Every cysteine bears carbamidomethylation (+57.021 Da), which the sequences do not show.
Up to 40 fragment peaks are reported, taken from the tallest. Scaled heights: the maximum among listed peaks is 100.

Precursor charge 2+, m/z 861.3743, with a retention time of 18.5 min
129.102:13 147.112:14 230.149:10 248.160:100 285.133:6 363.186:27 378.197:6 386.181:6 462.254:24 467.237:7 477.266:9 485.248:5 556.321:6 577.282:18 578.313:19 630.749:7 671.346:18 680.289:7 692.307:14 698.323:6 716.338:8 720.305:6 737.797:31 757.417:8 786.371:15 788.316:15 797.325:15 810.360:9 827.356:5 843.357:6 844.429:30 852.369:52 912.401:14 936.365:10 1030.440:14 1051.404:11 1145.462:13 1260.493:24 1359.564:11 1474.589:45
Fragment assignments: {"y1 +K": 147.112, "y2 +T": 248.160, "y3 +D": 363.186, "y4 +V": 462.254, "y5 +D": 577.282, "y6 +D": 692.307, "y9 +DED": 1051.404, "y14++": 797.325, "b5": 556.321, "b6 +D": 671.346, "b7 +D": 786.371, "b9 +ED": 1030.440, "b10 +D": 1145.462, "b11 +D": 1260.493, "b11++": 630.749, "b12 +V": 1359.564, "b12++": 680.289, "b13 +D": 1474.589, "b13++": 737.797, "b14++ +T": 788.316, "y1-H2O": 129.102, "y2-H2O": 230.149, "precursor-H2O++": 852.369}
Sequence: KRAAEDDEDDDVDTK
Est. probability: 99%
Alternative assignments: none found
Modifications: none
Chemical formula: C67H108N20O33
Monoisotopic mass: 1720.7388 Da
Precursor mass error: -2.7 ppm
Backbone bonds with an ion: 10 of 14
Protein match: Prothymosin alpha (PTMA, P06454)
Residues: 89-103
Protein's organism: Homo sapiens
Precursor neutral mass: 1720.734 Da
Stretches of unproven order: R2-E5, E8-D9

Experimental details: Organism(s): Homo sapiens. The fragmentation method was HCD.